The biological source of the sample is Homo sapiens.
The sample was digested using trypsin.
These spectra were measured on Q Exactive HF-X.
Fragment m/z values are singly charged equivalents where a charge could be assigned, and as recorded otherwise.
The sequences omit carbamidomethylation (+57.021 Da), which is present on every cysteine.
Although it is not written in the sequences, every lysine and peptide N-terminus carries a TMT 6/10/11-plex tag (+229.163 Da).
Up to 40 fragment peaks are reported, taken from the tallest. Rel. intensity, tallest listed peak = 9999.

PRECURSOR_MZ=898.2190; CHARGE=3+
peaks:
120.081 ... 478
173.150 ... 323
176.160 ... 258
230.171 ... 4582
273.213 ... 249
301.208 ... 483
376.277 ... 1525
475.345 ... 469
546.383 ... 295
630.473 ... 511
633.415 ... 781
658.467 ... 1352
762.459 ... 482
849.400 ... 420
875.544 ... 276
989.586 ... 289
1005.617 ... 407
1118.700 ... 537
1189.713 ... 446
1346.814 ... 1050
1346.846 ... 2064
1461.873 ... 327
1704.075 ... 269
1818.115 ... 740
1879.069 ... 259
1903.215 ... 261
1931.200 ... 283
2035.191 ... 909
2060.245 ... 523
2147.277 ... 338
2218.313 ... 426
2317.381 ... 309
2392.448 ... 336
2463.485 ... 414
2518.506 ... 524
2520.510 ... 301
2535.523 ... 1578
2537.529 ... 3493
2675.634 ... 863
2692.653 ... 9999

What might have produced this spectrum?
AKPSYLIDKNLESAVK (99%)

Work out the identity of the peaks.
2692.653 = parent; 230.171 = cleaved tag; 1346.846 = y8; 376.277 = y1; 658.467 = b2; 1346.814 = b8; 2035.191 = y14; 633.415 = y4; 1818.115 = b10; 1118.700 = b6; 2060.245 = b12; 630.473 = a2; 301.208 = b1; 762.459 = y5; 475.345 = y2; 2218.313 = b14; 1005.617 = b5; 2147.277 = b13; 2392.448 = y15; 1461.873 = y9; 2317.381 = b15; 546.383 = y3; 989.586 = y7; 1931.200 = b11; 875.544 = y6; 1704.075 = b9; 1903.215 = a11; 273.213 = a1

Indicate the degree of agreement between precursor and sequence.
theoretical_mz=898.2188; error=+0.2 ppm.

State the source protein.
Nck-associated protein 1 (NCKAP1, Q9Y2A7), residues 43 to 58.

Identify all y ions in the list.
y1, y2, y3, y4, y5, y6, y7, y8, y9, y14 and y15.